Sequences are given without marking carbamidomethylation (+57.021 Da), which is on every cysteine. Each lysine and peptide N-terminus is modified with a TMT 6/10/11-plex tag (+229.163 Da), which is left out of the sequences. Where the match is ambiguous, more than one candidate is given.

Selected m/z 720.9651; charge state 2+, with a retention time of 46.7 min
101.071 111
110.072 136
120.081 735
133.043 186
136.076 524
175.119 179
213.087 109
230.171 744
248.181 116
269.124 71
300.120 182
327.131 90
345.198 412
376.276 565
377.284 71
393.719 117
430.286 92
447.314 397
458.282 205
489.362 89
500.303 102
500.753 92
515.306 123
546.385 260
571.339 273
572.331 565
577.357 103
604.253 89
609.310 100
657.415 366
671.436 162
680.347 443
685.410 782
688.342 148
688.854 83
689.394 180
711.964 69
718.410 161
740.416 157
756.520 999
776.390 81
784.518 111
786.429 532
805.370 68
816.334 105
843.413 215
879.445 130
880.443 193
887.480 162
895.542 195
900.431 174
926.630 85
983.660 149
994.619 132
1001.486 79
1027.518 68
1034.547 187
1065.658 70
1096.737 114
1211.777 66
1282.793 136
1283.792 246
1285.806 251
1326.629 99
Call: DLGGLPIVAK, secure
Theoretical neutral mass: 1439.9117 Da
Precursor error: +2.7 ppm
Bond coverage: 8 of 9
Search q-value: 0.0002
Order taken from the database: P6-I7
Labelled peaks: 230.171: intact tag; 345.198: b1; 376.276: y1; 430.286: a2; 447.314: y2; 458.282: b2; 515.306: b3; 546.385: y3; 572.331: b4; 657.415: a5; 685.410: b5; 711.964: parent-H2O 2+; 756.520: y5; 895.542: b7; 926.630: y7; 983.660: y8; 994.619: b8; 1065.658: b9; 1096.737: y9
Another precursor seems to contribute: YESAYGTQFTPCQLLR, 3+, precursor 721.70. Ions: 175.119: y1; 609.310: b3; 680.347: b4; 786.429: y6; 843.413: b5; 887.480: y7; 900.431: b6; 1001.486: b7; 1034.547: y8

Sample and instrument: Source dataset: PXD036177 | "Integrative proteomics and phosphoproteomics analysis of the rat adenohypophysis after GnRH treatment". The sample was prepared from Rattus norvegicus. Sample details: material: adenohypophysis; multiplexed conditions: negative control and GnRH (gonadorelin) treated. Proteins were subjected to digestion with trypsin. The peptide ions were fragmented by HCD; the mass spectrometer was Q Exactive HF.